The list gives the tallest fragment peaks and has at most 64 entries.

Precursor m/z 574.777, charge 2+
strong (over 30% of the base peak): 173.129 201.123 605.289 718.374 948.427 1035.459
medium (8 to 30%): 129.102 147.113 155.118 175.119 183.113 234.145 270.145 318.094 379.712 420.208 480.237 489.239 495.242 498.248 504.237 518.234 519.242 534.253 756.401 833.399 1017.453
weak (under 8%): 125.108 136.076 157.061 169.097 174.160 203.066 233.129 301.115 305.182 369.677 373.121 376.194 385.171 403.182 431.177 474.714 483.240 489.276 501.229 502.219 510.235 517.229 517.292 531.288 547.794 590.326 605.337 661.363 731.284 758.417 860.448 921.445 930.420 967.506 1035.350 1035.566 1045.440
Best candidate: LSN[+0.9840]DLANDASK [0.99]
Mods: deamidation on N3; Calculated mass: 1147.5357 Da; Backbone bonds with an ion: 10 of 10; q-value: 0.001; Order not shown by the fragments: none
Peak assignments: 147.113: y1, 234.145: y2, 305.182: y3, 420.208: y4, 534.253: y5, 605.289: y6, 718.374: y7, 833.399: y8, 948.427: y9, 474.714: y9^2, 1035.459: y10, 518.234: y10^2, 201.123: b2, 431.177: b4, 129.102: y1-H2O, 403.182: y4-NH3, 517.229: y5-NH3, 930.420: y9-H2O, 1017.453: y10-H2O, 183.113: b2-H2O, 173.129: a2, 203.066: internal-SN[+0.9840], 301.115: internal-AND, 318.094: internal-SN[+0.9840]D

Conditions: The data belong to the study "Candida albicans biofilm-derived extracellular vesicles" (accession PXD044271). The sample analysed here came from Candida albicans. The sample: strain: SC5314; material: biofilm-derived extracellular vesicles; medium: RPMI 1640 with HEPES; time: 48 h biofilm growth. Enzyme: trypsin. The experiment used Q Exactive HF as its mass spectrometer.